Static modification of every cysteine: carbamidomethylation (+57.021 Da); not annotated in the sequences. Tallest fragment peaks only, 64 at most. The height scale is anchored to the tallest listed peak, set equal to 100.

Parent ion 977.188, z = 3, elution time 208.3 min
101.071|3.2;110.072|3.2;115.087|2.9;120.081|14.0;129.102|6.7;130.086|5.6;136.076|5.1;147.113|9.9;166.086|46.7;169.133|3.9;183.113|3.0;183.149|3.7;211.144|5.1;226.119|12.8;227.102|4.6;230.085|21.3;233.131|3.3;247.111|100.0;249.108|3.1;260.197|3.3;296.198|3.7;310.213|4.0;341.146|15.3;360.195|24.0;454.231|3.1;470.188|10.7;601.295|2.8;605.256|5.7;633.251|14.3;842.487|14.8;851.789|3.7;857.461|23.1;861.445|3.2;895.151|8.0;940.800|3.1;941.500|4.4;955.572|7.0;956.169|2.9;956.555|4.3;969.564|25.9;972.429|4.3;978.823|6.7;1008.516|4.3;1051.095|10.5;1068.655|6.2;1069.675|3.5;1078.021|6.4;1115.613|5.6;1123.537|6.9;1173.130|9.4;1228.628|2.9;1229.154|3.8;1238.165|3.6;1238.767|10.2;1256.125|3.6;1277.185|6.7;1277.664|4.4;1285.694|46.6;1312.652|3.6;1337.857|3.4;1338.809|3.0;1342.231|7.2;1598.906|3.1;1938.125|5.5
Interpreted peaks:
y(1) 147.113
y(2) 260.197
y(8) 842.487
y(9) 955.572
y(10) 1068.655
y(12) 1238.767
y(18) 1938.125
y(18)²⁺ 969.564
y(19)²⁺ 1051.095
y(20)²⁺ 1115.613
y(21)²⁺ 1173.130
y(23)²⁺ 1285.694
y(23)³⁺ 857.461
y(24)²⁺ 1342.231
y(24)³⁺ 895.151
b(2) 247.111
b(3) 360.195
y(1)-H2O 129.102
y(1)-NH3 130.086
y(23)-NH3²⁺ 1277.185
b(2)-CH4SO 183.113
b(3)-CH4SO 296.198
IP-CO internal 183.149
IP internal 211.144
PQ internal 226.119
PE internal 227.102
PQD internal 341.146
IPQD internal 454.231
PQDE internal 470.188
PEINF internal 601.295
PQDEY internal 633.251
imm Q 101.071
imm F 120.081
imm Y 136.076
Best match: VM[Oxidation]IPQDEYPEINFVGLLIGPRGNTLK, 99%
PTMs: oxidation on M2 | Molecular formula: C133H213N33O39S | Bonds covered: 12 of 25 | Source protein: Splicing factor 1 (SF1, Q15637) | Taxon: Homo sapiens | Measured neutral mass: 2928.542 Da | Residues whose order the peaks leave open: V1-M2, P4-Q5, P9-V14, G15-L16, G19-T24

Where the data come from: Organism of origin: Homo sapiens. Experimental condition: method: Q Exactive, LC-MS/MS. Digestion: trypsin. Tandem mass spectra were obtained by HCD.